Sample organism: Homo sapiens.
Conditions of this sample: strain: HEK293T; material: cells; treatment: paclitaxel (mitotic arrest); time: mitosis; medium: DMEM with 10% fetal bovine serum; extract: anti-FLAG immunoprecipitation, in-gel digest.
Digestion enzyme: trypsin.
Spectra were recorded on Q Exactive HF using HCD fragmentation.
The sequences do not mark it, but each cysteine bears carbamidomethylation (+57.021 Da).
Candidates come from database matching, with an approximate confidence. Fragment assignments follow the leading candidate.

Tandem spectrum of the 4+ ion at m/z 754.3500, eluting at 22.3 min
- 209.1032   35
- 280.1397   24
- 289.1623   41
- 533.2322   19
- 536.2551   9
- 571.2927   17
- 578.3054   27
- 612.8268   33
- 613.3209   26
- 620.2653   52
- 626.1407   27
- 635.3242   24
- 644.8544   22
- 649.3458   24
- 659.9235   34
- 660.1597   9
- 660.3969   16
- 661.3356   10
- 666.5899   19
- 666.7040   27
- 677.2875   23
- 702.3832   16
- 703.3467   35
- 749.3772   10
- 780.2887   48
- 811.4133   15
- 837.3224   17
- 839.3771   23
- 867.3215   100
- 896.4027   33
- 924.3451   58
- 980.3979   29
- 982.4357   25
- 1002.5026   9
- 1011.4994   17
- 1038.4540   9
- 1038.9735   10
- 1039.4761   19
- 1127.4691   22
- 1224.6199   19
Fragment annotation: nothing assigned
Candidate: unidentified
Precursor neutral mass: 3013.371 Da